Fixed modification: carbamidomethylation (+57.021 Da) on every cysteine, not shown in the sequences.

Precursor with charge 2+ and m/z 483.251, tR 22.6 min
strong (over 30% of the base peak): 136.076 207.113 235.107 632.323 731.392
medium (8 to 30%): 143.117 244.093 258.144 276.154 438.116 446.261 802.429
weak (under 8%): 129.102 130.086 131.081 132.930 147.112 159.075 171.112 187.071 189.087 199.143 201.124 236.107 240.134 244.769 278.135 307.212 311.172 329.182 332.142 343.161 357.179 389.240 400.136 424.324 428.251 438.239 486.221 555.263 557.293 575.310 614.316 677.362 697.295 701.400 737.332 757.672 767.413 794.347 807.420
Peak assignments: 147.112 y1 +K, 276.154 y2 +E, 389.240 y3 +I, 446.261 y4 +G, 632.323 y6 +GE, 731.392 y7 +V, 802.429 y8 +A, 235.107 b2 +YA, 129.102 y1-H2O, 130.086 y1-NH3, 258.144 y2-H2O, 428.251 y4-H2O, 557.293 y5-H2O, 614.316 y6-H2O, 207.113 a2, 143.117 internal-AV-CO, 159.075 internal-GE-CO, 171.112 internal-AV, 187.071 internal-GE, 244.093 internal-GEG, 343.161 internal-VGEG, 357.179 internal-AVGE, 136.076 Y immonium
Suggested sequence: YAVGEGIEK - confident
Elemental formula: C43H68N10O15; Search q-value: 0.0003

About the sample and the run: Proteins were proteolysed with trypsin. Precursors were fragmented using HCD; instrument: Q Exactive HF.